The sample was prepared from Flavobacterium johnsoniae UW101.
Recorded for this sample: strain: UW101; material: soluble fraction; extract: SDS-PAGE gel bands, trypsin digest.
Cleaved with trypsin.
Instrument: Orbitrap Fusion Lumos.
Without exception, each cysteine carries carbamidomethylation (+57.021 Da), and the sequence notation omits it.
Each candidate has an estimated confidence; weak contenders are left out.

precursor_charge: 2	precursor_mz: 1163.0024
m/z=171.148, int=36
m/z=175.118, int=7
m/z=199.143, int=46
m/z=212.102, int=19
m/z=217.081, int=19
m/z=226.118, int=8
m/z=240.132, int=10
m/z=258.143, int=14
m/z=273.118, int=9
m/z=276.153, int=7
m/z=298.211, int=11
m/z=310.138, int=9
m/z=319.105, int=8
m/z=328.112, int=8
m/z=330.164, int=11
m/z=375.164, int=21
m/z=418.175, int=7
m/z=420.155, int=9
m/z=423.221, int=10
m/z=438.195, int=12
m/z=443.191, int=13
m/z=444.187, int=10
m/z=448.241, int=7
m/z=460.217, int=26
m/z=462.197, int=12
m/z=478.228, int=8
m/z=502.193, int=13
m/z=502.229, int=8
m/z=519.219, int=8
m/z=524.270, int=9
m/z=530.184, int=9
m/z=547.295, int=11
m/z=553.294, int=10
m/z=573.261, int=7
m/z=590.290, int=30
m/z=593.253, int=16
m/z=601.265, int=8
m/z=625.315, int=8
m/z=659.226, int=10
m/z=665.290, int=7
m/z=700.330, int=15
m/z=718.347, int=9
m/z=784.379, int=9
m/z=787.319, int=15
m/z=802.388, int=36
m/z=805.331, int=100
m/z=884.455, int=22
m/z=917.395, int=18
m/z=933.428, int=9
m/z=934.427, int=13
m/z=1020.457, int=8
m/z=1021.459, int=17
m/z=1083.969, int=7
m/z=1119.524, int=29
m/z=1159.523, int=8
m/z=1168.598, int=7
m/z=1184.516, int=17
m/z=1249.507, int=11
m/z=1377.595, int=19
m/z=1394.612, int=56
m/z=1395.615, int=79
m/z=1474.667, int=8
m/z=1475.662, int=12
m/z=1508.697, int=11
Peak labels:
y2 276.15
y4 448.24
y7 802.39
y10 1119.52
y12 1377.60
y13 1474.67
y19(2+) 1083.97
y2-H2O 258.14
y3-NH3 330.16
y7-H2O 784.38
y13 13C 1475.66
Interpretation: TGPPDGYYPEEPGYPQETAEK
Certainty: 0.90
Modified residues: none; Theoretical neutral mass: 2324.0121 Da; Precursor error: -9.4 ppm; Intensity explained: 15%; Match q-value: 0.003; Source protein: DNA primase (dnaG, A5FIZ9); Protein's organism: Flavobacterium johnsoniae; Measured neutral mass: 2323.990 Da